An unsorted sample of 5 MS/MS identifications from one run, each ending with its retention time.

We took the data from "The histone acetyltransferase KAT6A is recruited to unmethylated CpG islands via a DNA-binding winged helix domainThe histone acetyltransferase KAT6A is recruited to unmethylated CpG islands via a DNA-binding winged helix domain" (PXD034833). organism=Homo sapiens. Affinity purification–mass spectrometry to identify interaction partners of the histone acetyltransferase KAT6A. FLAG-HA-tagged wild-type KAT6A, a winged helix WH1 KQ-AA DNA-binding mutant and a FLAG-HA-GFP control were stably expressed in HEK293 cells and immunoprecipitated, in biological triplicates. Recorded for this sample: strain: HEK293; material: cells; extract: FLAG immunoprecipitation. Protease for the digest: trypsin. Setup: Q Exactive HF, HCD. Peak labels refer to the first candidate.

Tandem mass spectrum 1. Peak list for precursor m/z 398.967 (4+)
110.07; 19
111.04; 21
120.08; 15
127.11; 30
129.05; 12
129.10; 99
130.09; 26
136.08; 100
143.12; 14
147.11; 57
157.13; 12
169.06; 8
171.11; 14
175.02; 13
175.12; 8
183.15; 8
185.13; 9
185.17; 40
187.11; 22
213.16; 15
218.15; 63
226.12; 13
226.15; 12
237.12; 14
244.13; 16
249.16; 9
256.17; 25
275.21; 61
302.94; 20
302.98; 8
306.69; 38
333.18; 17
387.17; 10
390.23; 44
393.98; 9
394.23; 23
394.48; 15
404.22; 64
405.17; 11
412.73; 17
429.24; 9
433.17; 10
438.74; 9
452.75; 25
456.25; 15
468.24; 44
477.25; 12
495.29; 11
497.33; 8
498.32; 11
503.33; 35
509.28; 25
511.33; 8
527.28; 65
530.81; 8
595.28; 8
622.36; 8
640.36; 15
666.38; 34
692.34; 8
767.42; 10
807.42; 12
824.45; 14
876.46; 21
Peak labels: 147.11 [y1 +K]; 275.21 [y2 +K]; 390.23 [y3 +D]; 503.33 [y4 +I]; 666.38 [y5 +Y]; 767.42 [y6 +T]; 824.45 [y7 +G]; 412.73 [y7 2+]; 477.25 [y8 2+ +E]; 456.25 [b4]; 527.28 [b5 +A]; 640.36 [b6 +I]; 129.10 [y1-H2O]; 130.09 [y1-NH3]; 187.11 [y3-NH3 2+]; 807.42 [y7-NH3]; 404.22 [y7-NH3 2+]; 468.24 [y8-H2O 2+]; 509.28 [b5-H2O]; 622.36 [b6-H2O]; 171.11 [a2]; 157.13 [int AI-CO]; 185.13 [int AI]; 226.15 [int PK]; 244.13 [int DK]; 136.08 [Imm-Y]
Call: TPKEAIEGTYIDKK (near certain)
Retention time: 38.8 min

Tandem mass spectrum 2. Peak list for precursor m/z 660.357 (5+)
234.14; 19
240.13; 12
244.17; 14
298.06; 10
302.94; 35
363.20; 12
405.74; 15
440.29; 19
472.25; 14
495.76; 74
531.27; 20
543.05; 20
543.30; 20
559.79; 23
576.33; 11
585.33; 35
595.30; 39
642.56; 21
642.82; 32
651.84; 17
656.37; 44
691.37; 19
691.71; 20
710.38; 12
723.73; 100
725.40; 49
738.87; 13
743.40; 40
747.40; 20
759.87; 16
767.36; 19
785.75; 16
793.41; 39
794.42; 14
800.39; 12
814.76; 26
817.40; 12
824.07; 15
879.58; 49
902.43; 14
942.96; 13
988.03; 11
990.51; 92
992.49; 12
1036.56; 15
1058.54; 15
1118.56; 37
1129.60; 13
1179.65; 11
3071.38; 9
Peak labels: 234.14 [y2 +SK]; 990.51 [y9]; 495.76 [y9 2+]; 531.27 [y10 2+ +A]; 1118.56 [y11 +G]; 559.79 [y11 2+]; 595.30 [y12 2+ +A]; 651.84 [y13 2+ +L]; 738.87 [y15 2+ +SS]; 988.03 [y20 2+]; 1036.56 [y21 2+ +P]; 691.37 [y21 3+]; 723.73 [y22 3+ +P]; 747.40 [y23 3+ +A]; 785.75 [y24 3+ +D]; 814.76 [y25 3+ +S]; 472.25 [b5]; 585.33 [b6 +L]; 656.37 [b7 +A]; 743.40 [b8 +S]; 1058.54 [b11 +LSD]; 1129.60 [b12 +A]; 240.13 [b2-NH3]; 725.40 [b8-H2O]; 363.20 [b8-H2O 2+]; 710.38 [b15-NH3 2+]
Call: KQAGSLASLSDAPPLKSGLSSLAGAPSLKDSESK (near certain)
Retention time: 63.0 min

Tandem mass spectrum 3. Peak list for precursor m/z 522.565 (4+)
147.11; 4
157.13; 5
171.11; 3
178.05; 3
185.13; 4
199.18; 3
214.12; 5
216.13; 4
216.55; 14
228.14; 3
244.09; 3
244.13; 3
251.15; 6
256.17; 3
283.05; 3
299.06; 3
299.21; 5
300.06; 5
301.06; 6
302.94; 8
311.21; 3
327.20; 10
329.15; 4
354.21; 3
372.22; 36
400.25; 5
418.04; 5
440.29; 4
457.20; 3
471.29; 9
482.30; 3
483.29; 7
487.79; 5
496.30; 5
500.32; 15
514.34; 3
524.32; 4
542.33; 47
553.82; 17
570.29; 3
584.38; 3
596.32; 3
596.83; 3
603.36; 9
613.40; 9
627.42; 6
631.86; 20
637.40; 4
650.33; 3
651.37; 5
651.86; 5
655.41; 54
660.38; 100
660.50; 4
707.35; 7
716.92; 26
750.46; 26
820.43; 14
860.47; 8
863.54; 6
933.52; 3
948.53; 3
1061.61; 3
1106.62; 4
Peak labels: 147.11 [y1 +K]; 372.22 [y4 +PGA]; 500.32 [y5 +K]; 613.40 [y6 +I]; 750.46 [y7 +H]; 863.54 [y8 +I]; 496.30 [y9 2+ +Q]; 1106.62 [y10 +D]; 553.82 [y10 2+]; 603.36 [y11 2+ +V]; 631.86 [y12 2+ +G]; 660.38 [y13 2+ +G]; 716.92 [y14 2+ +L]; 216.13 [b2 +SK]; 400.25 [b4 +LA]; 471.29 [b5 +A]; 542.33 [b6 +A]; 655.41 [b7 +I]; 483.29 [y5-NH3]; 487.79 [y9-NH3 2+]; 651.37 [y13-H2O 2+]; 651.86 [y13-NH3 2+]; 311.21 [b3-H2O]; 524.32 [b6-H2O]; 637.40 [b7-H2O]; 482.30 [b11-H2O 2+]; 627.42 [a7]; 157.13 [int LA-CO]; 171.11 [int LG]; 185.13 [int LA]; 214.12 [int AAA]; 228.14 [int LGG]; 244.09 [int DQ]; 251.15 [int IH]; 256.17 [int LAA]; 327.20 [int LAAA]; 329.15 [int GGVD]
Call: SKLAAAILGGVDQIHIKPGAK (near certain)
Retention time: 60.6 min

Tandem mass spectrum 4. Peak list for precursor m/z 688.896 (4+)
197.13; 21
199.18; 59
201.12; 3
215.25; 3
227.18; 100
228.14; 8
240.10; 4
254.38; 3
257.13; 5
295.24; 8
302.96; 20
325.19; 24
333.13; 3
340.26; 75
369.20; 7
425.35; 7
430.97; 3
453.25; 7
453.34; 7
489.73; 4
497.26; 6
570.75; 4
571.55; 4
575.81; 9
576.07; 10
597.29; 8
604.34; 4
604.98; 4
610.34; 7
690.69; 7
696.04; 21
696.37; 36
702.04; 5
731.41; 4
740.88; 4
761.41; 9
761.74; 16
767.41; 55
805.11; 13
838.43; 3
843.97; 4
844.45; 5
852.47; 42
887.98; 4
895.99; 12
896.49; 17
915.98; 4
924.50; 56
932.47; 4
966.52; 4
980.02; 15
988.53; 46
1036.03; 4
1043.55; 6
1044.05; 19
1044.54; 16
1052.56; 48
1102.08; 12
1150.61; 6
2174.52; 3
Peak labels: 369.20 [y3 +GHR]; 497.26 [y4 +Q]; 610.34 [y5 +L]; 852.47 [y15 2+]; 895.99 [y16 2+ +S]; 924.50 [y17 2+ +G]; 988.53 [y18 2+ +Q]; 1052.56 [y19 2+ +Q]; 702.04 [y19 3+]; 1102.08 [y20 2+ +V]; 1150.61 [y21 2+ +P]; 767.41 [y21 3+]; 805.11 [y22 3+ +I]; 227.18 [b2 +LL]; 340.26 [b3 +L]; 453.34 [b4 +I]; 843.97 [y15-NH3 2+]; 915.98 [y17-NH3 2+]; 980.02 [y18-NH3 2+]; 1043.55 [y19-H2O 2+]; 1044.05 [y19-NH3 2+]; 199.18 [a2]; 425.35 [a4]; 197.13 [int PV]; 228.14 [int VQ]; 257.13 [int QQ]; 325.19 [int PVQ]; 453.25 [int PVQQ]; 896.49 [y16 2+ M+1]
Call: LLLIPVQQGSPTLRPVSNTQLQGHR (near certain)
Retention time: 62.7 min

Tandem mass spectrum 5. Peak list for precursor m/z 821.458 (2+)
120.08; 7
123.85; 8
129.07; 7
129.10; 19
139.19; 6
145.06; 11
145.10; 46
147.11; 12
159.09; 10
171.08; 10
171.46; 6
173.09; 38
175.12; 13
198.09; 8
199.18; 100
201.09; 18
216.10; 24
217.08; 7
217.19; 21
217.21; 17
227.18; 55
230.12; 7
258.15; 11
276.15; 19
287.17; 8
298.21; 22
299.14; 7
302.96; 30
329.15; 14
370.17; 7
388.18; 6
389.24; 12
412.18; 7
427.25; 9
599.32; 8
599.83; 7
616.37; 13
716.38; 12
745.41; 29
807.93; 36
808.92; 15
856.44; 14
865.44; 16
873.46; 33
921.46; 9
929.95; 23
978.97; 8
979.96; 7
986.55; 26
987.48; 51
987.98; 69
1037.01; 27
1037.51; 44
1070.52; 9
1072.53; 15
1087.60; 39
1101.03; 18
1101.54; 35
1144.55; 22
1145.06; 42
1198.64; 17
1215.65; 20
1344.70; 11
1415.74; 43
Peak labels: 147.11 [y1 +K]; 276.15 [y2 +E]; 389.24 [y3 +I]; 616.37 [y5 +NL]; 745.41 [y6 +E]; 873.46 [y7 +Q]; 986.55 [y8 +L]; 1087.60 [y9 +T]; 1215.65 [y10 +Q]; 1344.70 [y11 +E]; 1415.74 [y12 +A]; 227.18 [b2 +LI]; 298.21 [b3 +A]; 427.25 [b4 +E]; 129.10 [y1-H2O]; 258.15 [y2-H2O]; 856.44 [y7-NH3]; 1198.64 [y10-NH3]; 599.32 [y10-H2O 2+]; 199.18 [a2]; 329.15 [int AEQ]
Call: LIAEQTLQENLIEK (near certain)
Retention time: 62.8 min